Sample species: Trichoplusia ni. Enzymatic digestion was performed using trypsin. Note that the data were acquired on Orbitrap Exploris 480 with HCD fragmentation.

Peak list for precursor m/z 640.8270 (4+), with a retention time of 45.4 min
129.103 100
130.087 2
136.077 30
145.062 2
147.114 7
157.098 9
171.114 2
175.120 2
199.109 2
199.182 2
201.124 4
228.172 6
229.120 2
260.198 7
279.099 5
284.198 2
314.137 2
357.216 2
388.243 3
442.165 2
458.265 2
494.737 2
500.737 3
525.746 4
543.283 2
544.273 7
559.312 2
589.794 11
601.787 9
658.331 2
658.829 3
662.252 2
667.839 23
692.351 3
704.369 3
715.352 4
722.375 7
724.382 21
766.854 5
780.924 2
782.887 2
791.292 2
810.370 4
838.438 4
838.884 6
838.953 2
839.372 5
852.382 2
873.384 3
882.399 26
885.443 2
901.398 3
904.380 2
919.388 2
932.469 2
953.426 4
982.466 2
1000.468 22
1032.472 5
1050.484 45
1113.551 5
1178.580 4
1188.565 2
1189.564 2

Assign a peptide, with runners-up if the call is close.
VKETTYYDILGVKPTC(+57.02)TSDELK, almost certain, 99%

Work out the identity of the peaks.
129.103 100 y1-H2O
130.087 2 y1-NH3
136.077 30 immonium Y
145.062 2 unknown
147.114 7 y1
157.098 9 internal GV
171.114 2 internal LG
175.120 2 unknown
199.109 2 internal PT
199.182 2 unknown
201.124 4 internal DI-CO
228.172 6 b2
229.120 2 internal DI
260.198 7 y2
279.099 5 internal YD
284.198 2 internal ILG
314.137 2 unknown
357.216 2 b3
388.243 3 unknown
442.165 2 internal YYD
458.265 2 b4
494.737 2 unknown
500.737 3 b8²⁺
525.746 4 y9²⁺
543.283 2 unknown
544.273 7 unknown
559.312 2 b5
589.794 11 y10²⁺
601.787 9 unknown
658.331 2 unknown
658.829 3 y12-H2O²⁺
662.252 2 internal PTC(+57.02)TSD
667.839 23 y12²⁺
692.351 3 y6
704.369 3 b6-H2O
715.352 4 unknown
722.375 7 b6
724.382 21 y13²⁺
766.854 5 unknown
780.924 2 y14²⁺
782.887 2 unknown
791.292 2 unknown
810.370 4 unknown
838.438 4 y15²⁺
838.884 6 unknown
838.953 2 unknown
839.372 5 unknown
852.382 2 y7
873.384 3 unknown
882.399 26 unknown
885.443 2 b7
901.398 3 unknown
904.380 2 unknown
919.388 2 unknown
932.469 2 unknown
953.426 4 y8
982.466 2 b8-H2O
1000.468 22 b8
1032.472 5 y9-H2O
1050.484 45 y9
1113.551 5 b9
1178.580 4 y10
1188.565 2 unknown
1189.564 2 unknown